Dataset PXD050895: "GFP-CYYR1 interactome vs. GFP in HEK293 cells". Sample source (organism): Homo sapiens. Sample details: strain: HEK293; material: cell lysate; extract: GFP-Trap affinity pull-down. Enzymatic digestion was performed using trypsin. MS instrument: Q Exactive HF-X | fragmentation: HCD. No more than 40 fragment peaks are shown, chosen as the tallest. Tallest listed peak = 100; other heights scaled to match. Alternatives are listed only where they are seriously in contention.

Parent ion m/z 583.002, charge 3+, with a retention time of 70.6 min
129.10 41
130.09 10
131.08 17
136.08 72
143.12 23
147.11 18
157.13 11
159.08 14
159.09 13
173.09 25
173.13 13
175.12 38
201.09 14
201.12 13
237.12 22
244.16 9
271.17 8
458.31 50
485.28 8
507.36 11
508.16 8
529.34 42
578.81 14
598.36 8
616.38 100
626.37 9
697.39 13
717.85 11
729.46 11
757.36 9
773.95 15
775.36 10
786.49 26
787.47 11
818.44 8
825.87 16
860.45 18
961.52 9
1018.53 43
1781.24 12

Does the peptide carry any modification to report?
No reportable modification.

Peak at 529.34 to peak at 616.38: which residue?
For a gap of 87.04, the match is serine (S), with residue mass 87.03.

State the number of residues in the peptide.
Residue count: 17.

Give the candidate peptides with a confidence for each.
AEGLRGIYTGLSAGLLR (99%)

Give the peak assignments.
internal TG-CO: 131.08
imm Y: 136.08
internal TG: 159.08
a2: 173.09
internal LS-CO: 173.13
y1: 175.12
b2: 201.09
internal LS: 201.12
y2-NH3: 271.17
y4: 458.31
y5: 529.34
y6-H2O: 598.36
y6: 616.38
b7: 697.39
y7: 729.46
y15^2+: 773.95
y8: 786.49
b8: 860.45
b9: 961.52
b10: 1018.53